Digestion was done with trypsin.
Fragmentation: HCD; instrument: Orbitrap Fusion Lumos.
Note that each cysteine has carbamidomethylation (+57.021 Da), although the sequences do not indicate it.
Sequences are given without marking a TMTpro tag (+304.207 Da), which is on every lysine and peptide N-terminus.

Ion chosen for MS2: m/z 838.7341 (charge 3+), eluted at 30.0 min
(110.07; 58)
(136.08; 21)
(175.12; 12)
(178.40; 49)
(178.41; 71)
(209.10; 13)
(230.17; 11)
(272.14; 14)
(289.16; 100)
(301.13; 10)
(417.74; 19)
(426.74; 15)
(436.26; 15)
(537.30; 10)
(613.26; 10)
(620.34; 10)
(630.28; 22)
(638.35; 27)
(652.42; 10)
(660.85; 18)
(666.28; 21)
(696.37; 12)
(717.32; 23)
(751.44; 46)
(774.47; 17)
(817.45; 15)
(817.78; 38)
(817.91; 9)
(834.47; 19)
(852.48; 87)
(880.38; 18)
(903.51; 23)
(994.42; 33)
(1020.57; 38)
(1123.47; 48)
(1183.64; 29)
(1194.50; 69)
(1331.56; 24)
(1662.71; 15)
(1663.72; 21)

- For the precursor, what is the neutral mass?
  The neutral mass is 2513.180 Da, from (m/z − 1.00728) × 3.

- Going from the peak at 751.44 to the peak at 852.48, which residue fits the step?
  A gap of 101.04 fits threonine (T), residue mass 101.05.

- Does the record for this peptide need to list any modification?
  No, none.

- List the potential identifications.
  MTTLTPAYHAENYSPEDNR (99%)

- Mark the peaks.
  110.07 [H immonium], 136.08 [Y immonium], 175.12 [y1], 209.10 [int. HA], 272.14 [y2-17], 289.16 [y2], 301.13 [int. YH], 436.26 [b1], 537.30 [b2], 613.26 [y5-17], 620.34 [b3-18], 630.28 [y5], 638.35 [b3], 660.85 [b9^2], 666.28 [y11^2], 696.37 [b10^2], 717.32 [y6], 751.44 [b4], 817.91 [b12^2], 834.47 [b5-18], 852.48 [b5], 880.38 [y7], 994.42 [y8], 1020.57 [b7], 1123.47 [y9], 1183.64 [b8], 1194.50 [y10], 1331.56 [y11], 1662.71 [y14], 1663.72 [y14 M+1]